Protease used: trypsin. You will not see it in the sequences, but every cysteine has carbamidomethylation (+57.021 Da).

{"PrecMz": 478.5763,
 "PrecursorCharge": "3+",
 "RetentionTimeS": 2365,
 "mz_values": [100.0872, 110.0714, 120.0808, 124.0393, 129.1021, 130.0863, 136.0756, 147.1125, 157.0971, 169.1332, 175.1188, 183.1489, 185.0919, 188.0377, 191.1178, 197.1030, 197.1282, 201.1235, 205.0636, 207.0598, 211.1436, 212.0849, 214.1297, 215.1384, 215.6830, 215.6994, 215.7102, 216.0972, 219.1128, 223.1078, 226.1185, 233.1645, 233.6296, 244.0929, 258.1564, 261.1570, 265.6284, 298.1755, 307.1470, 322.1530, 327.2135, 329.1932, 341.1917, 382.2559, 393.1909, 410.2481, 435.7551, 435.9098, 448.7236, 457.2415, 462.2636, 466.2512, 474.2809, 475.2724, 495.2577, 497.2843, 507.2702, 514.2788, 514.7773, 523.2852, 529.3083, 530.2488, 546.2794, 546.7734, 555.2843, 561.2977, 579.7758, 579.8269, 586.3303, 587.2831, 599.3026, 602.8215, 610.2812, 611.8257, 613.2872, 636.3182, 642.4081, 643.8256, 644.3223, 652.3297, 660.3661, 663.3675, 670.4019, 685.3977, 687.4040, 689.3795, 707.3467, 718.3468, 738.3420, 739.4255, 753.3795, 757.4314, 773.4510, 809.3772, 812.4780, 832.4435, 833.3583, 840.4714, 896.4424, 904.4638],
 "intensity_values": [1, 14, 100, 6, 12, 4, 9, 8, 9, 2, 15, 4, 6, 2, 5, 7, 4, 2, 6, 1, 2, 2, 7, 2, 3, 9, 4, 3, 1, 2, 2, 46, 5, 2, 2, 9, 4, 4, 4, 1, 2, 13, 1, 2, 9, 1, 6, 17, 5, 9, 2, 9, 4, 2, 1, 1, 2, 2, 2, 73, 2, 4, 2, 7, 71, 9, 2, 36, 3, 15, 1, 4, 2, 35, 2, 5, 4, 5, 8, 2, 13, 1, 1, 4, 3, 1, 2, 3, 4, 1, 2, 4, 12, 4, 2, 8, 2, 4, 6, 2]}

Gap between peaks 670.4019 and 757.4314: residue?
Observed difference: 87.0295. Matching residue: serine (S). Residue mass: 87.0320.

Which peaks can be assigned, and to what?
175.12 is y1 | 322.15 is y2 | 393.19 is y3 | 530.25 is y4 | 265.63 is y4²⁺ | 587.28 is y10²⁺ | 643.83 is y11²⁺ | 261.16 is b2 | 474.28 is b4 | 670.40 is b6 | 757.43 is b7 | 904.46 is b8 | 258.16 is y2-CH4SO | 329.19 is y3-CH4SO | 466.25 is y4-CH4SO | 233.63 is y4-CH4SO²⁺ | 613.29 is y5-CH4SO | 896.44 is y8-CH4SO | 555.28 is y10-CH4SO²⁺ | 611.83 is y11-CH4SO²⁺ | 739.43 is b7-H2O | 840.47 is b8-CH4SO | 233.16 is a2 | 642.41 is a6 | 457.24 is prec-CH4SO³⁺ | 327.21 is int(IGR) | 410.25 is int(GRPV) | 110.07 is imm H | 120.08 is imm F | 644.32 is y11²⁺+i

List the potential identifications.
#1 FIGRPVSM[Oxidation]HAM[Oxidation]R (prob. 0.99)